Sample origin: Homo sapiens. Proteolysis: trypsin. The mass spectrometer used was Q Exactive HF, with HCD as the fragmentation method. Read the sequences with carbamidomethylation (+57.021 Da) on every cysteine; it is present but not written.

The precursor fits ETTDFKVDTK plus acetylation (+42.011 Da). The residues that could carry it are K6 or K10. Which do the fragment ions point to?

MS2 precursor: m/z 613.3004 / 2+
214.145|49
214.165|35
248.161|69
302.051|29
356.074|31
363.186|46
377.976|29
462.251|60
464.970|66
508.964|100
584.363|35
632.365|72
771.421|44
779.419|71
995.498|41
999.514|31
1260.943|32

A fit to y2 at 248.161, y3 at 363.186 and y4 at 462.251 is obtained with K6 and not with K10. The site of modification is K6; the peptide is ETTDFK(+42.01)VDTK.

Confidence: confident
Fragment matches:
* 632.365 = y5
* 779.419 = y6
* 248.161 = y2
* 462.251 = y4
* 363.186 = y3
* 995.498 = y8